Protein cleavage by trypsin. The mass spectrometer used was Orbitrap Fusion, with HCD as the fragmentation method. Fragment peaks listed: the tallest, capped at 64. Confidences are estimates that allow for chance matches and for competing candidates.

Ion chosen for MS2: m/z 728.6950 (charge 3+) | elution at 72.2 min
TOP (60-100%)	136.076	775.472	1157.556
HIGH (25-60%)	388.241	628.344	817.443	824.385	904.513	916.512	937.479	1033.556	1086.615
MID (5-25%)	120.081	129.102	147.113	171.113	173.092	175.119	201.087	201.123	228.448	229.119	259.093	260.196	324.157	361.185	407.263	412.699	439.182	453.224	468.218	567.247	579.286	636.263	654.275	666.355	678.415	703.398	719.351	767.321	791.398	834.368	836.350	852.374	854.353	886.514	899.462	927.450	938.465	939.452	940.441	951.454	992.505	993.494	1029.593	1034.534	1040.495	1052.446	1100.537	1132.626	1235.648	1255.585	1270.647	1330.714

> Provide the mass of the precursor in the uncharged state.
That works out to 2183.063 Da: (m/z − 1.00728) × 3.

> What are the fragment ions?
147.113 is y1 +K, 260.196 is y2 +L, 407.263 is y3 +F, 678.415 is y6 +TGL, 775.472 is y7 +P, 388.241 is y7^2, 904.513 is y8 +E, 1033.556 is y9 +E, 1132.626 is y10 +V, 1330.714 is y12 +PT, 992.505 is y18^2, 201.087 is b2 +EA, 767.321 is b7, 854.353 is b8 +S, 1052.446 is b10 +PT, 129.102 is y1-H2O, 836.350 is b8-H2O, 173.092 is a2, 324.157 is internal PPE, 439.182 is internal PPED, 654.275 is internal PPEDQS, 120.081 is immonium F

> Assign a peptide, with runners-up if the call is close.
- EAPPEDQSPTVEEPTGLFLK - 0.99

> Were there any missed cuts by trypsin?
Count: 0.

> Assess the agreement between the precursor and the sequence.
m/z calculated: 728.6951. Resulting error: -0.1 ppm.

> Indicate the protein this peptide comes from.
Myosin-binding protein C, fast-type (Mybpc2, A6JAQ4), residues 35 to 54.